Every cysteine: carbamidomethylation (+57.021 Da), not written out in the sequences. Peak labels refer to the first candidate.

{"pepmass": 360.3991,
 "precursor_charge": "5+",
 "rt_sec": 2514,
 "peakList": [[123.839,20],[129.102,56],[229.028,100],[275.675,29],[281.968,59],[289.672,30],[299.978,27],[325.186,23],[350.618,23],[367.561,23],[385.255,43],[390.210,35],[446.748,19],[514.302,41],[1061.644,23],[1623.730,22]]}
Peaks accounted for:
385.255 y3 +PRI
514.302 y4 +E
390.210 y7²⁺ +AGH
446.748 y8²⁺ +I
289.672 b5²⁺
Interpretation: KHQALQAEIAGHEPRI (very likely, 90%)
Theoretical neutral mass: 1796.9646 Da
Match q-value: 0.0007
Source protein: Spectrin alpha chain, non-erythrocytic 1 (SPTAN1, Q13813)
Position in protein: 825-840
Taxon: Homo sapiens
Neutral mass: 1796.959 Da

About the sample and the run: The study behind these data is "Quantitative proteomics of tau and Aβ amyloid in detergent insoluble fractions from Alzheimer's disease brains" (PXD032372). Biological source: Homo sapiens. Recorded for this sample: material: frontal cortex; clinical group: Alzheimer's disease. Digestion enzyme: Lys-N. Instrument: Orbitrap Eclipse (fragmentation by HCD).